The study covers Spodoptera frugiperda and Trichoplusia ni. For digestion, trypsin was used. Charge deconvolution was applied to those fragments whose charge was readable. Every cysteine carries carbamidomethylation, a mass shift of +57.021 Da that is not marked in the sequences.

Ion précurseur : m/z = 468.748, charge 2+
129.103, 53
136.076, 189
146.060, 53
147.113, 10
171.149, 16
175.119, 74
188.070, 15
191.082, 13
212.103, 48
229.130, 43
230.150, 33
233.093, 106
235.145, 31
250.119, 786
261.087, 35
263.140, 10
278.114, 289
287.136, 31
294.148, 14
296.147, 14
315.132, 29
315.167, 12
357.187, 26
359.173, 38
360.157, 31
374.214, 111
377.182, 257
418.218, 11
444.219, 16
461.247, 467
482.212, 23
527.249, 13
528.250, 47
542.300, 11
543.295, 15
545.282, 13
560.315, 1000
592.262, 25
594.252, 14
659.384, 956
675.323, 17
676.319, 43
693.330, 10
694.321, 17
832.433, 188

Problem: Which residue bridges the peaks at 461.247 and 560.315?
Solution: That is a gap of 99.068, so it matches valine (V) (residue mass 99.068).

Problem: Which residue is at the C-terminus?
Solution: Arginine (R)

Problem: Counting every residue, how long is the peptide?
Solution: Residues: 9.

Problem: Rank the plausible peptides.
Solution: NYVVSGAAR (99%)

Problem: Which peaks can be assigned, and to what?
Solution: immonium Y (136.08) | y1 (175.12) | y2-NH3 (229.13) | int YV-CO (235.15) | a2 (250.12) | b2-NH3 (261.09) | int YV (263.14) | b2 (278.11) | int SGAA (287.14) | int VSGA (315.17) | y4-NH3 (357.19) | b3-H2O (359.17) | b3-NH3 (360.16) | y4 (374.21) | b3 (377.18) | y5-NH3 (444.22) | y5 (461.25) | y6-H2O (542.30) | y6 (560.32) | y7 (659.38)

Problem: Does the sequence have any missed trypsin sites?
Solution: Missed cleavages: none.